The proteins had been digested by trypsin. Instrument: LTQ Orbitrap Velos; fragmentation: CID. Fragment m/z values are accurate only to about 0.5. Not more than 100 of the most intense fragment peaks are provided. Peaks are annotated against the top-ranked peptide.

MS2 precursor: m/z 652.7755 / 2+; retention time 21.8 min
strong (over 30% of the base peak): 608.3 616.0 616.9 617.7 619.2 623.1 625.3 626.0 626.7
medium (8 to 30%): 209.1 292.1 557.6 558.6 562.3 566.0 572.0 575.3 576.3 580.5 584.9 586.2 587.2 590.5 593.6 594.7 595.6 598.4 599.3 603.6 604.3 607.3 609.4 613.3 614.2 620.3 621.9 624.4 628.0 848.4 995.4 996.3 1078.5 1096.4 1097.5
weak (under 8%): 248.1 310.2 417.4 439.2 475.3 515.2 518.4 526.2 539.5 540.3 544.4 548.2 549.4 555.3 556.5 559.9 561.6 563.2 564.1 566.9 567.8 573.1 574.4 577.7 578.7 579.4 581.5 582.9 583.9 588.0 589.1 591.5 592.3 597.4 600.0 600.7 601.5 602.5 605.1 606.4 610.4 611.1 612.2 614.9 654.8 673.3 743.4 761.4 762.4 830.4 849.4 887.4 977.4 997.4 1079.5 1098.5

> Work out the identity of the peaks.
b2 = 209.1 | b3-H2O = 292.1 | b3 = 310.2 | b4-H2O = 439.2 | y3 = 475.3 | b5-H2O = 526.2 | y4 = 562.3 | y10++ = 617.7 | y6 = 761.4 | y7 = 848.4 | y7 13C = 849.4 | b9 = 887.4 | y8-H2O = 977.4 | y8 = 995.4 | y8 13C = 996.3 | y9-H2O = 1078.5 | y9 = 1096.4 | y9 13C = 1097.5

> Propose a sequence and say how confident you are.
1) AHTFSAQSGY[Phospho]R, 99%

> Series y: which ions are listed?
y3, y4, y6, y7, y8, y9 and y10.